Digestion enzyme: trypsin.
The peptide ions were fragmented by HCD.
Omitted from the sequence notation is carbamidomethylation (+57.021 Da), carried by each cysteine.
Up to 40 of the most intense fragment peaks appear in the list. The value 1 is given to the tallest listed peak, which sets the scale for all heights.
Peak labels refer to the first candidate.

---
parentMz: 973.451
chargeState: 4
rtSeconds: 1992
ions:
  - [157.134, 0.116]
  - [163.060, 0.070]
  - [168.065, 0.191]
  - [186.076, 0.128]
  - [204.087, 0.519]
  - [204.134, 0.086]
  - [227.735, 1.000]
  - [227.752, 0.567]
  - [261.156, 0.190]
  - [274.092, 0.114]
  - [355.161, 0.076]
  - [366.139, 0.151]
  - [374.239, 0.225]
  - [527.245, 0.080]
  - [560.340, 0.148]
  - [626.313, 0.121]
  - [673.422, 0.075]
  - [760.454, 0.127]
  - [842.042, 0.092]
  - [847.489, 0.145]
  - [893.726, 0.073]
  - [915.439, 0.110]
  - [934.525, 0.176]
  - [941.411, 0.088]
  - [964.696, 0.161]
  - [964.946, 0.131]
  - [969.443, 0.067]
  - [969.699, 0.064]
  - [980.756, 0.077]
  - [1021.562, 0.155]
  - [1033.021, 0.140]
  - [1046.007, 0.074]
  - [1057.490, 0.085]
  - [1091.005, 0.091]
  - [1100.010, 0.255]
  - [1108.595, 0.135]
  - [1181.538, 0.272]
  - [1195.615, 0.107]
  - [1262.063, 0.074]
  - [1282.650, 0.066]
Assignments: 204.134 y2 +GK, 261.156 y3 +G, 374.239 y4 +L, 560.340 y6 +SV, 673.422 y7 +L, 760.454 y8 +S, 847.489 y9 +S, 934.525 y10 +S, 1021.562 y11 +S, 1108.595 y12 +S, 1195.615 y13 +S, 1282.650 y14 +S, 1100.010 b23²⁺, 1181.538 b24²⁺ +Y, 1091.005 b23-H2O²⁺, 157.134 a2
Top candidate: ALEAAASHTLMGSAPDHPAPDSAYCSSSSSSSSLSVLGGK
Estimated confidence: high
Molecular formula: C161H256N46O62S2 | Monoisotopic mass: 3889.7735 Da | Intensity explained: 36% | Measured neutral mass: 3889.775 Da